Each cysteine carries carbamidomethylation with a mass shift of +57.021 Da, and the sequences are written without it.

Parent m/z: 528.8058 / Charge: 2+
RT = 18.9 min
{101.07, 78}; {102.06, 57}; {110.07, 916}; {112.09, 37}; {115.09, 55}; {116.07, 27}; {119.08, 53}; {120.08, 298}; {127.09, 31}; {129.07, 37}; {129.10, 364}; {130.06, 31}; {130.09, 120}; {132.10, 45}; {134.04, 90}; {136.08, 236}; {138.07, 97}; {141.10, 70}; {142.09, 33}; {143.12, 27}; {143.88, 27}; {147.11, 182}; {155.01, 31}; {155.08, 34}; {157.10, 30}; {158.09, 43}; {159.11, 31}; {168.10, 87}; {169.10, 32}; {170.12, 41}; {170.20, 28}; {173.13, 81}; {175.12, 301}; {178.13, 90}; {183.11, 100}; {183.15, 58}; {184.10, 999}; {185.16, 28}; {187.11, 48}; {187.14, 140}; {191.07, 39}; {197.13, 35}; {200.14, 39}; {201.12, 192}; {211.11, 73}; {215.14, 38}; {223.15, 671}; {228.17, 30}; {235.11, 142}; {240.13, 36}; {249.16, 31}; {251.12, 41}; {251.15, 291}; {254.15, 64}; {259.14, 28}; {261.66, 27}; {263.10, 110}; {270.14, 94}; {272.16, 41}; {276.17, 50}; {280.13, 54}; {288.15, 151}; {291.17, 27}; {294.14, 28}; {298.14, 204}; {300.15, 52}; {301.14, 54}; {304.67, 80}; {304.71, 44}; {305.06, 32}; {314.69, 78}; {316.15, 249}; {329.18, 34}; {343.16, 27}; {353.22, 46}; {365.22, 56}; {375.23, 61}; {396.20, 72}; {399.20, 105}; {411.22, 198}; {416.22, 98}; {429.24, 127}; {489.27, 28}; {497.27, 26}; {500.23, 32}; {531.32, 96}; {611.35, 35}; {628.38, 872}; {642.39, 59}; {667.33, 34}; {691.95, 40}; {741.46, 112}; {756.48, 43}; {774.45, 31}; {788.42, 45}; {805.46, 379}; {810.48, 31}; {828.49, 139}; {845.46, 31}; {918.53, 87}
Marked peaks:
  112.09 immonium R-17
  158.09 y_1-17
  175.12 y_1
  201.12 a_1
  254.15 internal PGV
  259.14 y_2-17
  276.17 y_2
  288.15 a_2
  298.14 b_2-18
  314.69 y_6^2
  316.15 b_2
  353.22 internal PGVV
  375.23 y_3
  411.22 b_3-18
  531.32 y_5
  611.35 y_6-17
  628.38 y_6
  741.46 y_7
  810.48 y_8-18
  828.49 y_8
ID: K(succ)SLPGVVTR - good
Molecular formula: C46H81N13O15
Theoretical neutral mass: 1055.5975 Da
Precursor mass error: -0.4 ppm
Cleavages seen: 7 of 8
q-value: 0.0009
From protein: Isocitrate dehydrogenase [NAD] subunit gamma 1, mitochondrial (Idh3g, P70404)
Protein positions: 149-157
Taxon: Mus musculus
Observed mass: 1055.597 Da

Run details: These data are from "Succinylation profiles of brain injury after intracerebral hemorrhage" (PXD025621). Material from Mus musculus was analysed. Sample details: strain: C57BL/6; material: brain tissue; treatment: sham (saline injection); time: 3 days after surgery; extract: succinyllysine-enriched peptides. Enzyme used for proteolysis: trypsin. Measured on Q Exactive HF (HCD).